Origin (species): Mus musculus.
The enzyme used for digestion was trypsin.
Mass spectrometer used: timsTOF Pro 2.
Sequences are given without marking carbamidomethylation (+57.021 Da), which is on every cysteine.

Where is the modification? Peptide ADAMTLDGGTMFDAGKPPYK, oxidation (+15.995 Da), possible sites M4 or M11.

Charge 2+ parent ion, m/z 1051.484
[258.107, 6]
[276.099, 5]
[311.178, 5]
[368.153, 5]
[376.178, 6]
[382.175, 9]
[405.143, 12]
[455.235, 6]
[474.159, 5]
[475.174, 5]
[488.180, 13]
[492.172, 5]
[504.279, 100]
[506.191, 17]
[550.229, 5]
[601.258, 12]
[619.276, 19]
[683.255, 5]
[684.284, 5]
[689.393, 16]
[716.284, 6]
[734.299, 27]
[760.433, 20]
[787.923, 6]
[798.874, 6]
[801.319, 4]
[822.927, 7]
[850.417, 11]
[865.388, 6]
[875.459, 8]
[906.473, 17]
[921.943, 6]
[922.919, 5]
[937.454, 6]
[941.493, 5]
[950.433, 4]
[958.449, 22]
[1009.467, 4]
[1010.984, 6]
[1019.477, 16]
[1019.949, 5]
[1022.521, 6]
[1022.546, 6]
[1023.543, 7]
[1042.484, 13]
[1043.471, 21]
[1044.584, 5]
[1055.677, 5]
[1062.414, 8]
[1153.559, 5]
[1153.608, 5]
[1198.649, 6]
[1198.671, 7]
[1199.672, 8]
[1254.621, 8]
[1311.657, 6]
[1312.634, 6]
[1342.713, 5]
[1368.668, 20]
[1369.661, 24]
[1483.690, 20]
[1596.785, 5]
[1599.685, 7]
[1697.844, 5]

The peptide is ADAM(ox)TLDGGTMFDAGKPPYK; the site is M4. Fits M4, not M11: b7 at 734.299, y13 at 1368.668 and y14 at 1483.690.

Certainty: firm
Interpreted peaks:
504.279 → y4
734.299 → b7
1369.661 → y13 iso1
958.449 → y18++
760.433 → y7
1368.668 → y13
1483.690 → y14
619.276 → b6
506.191 → b5
1019.477 → precursor-CH4SO++
689.393 → y6
488.180 → b5-H2O
1042.484 → precursor-H2O++
405.143 → b4
601.258 → b6-H2O
875.459 → y8
1062.414 → b11-H2O
1254.621 → y11
716.284 → b7-H2O
1022.521 → y9
258.107 → b3
1311.657 → y12
1697.844 → y16
1153.559 → y10
922.919 → y17++
1596.785 → y15